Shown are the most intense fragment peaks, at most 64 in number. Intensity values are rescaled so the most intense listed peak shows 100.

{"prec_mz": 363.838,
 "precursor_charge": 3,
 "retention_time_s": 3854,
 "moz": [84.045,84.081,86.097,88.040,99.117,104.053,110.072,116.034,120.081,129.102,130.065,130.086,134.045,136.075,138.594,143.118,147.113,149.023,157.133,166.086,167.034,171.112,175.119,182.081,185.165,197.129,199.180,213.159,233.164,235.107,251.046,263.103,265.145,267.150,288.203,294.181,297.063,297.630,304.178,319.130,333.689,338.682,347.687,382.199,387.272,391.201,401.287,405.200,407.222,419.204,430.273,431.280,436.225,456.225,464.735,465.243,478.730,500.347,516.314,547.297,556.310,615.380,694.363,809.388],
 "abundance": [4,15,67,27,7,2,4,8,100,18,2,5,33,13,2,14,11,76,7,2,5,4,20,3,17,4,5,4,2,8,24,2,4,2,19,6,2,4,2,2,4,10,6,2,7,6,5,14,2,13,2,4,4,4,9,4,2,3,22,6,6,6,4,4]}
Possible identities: {"RFDKFDFD": "99%"}
Modified residues: none
Calculated monoisotopic mass: 1088.4927 Da
Order taken from the database: R1-F2
Fragment assignments:
immonium K-17	84.08
immonium D	88.04
y1-18	116.03
immonium F	120.08
y1	134.05
y2-18	263.10
b4-18^2+	265.15
b2	304.18
b5-18^2+	338.68
b5^2+	347.69
a3	391.20
b6^2+	405.20
b3	419.20
b7^2+	478.73
b4	547.30
b5	694.36
b6	809.39

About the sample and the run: The protease used was trypsin.